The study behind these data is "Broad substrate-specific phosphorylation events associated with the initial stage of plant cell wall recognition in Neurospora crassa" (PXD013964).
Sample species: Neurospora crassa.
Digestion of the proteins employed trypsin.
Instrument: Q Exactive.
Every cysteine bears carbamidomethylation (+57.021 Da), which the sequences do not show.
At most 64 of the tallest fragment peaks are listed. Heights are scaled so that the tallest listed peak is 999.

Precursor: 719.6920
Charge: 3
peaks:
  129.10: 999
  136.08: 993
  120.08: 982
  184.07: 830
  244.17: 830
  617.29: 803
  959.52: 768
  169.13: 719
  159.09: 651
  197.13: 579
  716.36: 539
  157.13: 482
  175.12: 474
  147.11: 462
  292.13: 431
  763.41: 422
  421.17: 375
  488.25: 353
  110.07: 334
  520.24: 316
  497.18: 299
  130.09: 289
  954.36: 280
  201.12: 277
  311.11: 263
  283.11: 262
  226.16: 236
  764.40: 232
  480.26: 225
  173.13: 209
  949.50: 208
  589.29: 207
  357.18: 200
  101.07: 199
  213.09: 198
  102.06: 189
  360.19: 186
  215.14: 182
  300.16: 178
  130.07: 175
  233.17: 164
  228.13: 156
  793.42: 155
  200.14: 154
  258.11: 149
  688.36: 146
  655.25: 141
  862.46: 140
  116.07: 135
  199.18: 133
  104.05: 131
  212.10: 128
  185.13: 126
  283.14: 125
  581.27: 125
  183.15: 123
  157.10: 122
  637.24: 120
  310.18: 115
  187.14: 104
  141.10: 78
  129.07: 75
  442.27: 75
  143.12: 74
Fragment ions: y1 (147.11) | y2 (244.17) | y6 (763.41) | y7 (862.46) | y8 (959.52) | y8 2+ (480.26) | b2 (311.11) | b3 (497.18) | b5 (655.25) | y1-H2O (129.10) | y1-NH3 (130.09) | y2-H2O (226.16) | y14-H2O 2+ (793.42) | b5-H2O (637.24) | b8-H2O (954.36) | a2 (283.11) | internal-QEV (357.18) | internal-PVY (360.19) | internal-YQE (421.17) | internal-PVYQ (488.25) | internal-VYQE (520.24) | internal-PVYQE (617.29) | internal-PVYQEV (716.36) | Q immonium (101.07) | E immonium (102.06) | M immonium (104.05) | Y immonium (136.08) | W immonium (159.09)
Ranking:
1. M(+15.99)YWGTSETLLPVYQEVPK, 90%
Elemental formula: C100H149N21O30S | Precursor error: +1.9 ppm | Cleavages seen: 8 of 17 | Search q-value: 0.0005 | Protein's organism: Neurospora crassa | Measured neutral mass: 2156.054 Da | Order not shown by the fragments: M1-Y2, G4-T5, S6-L10, Y13-V16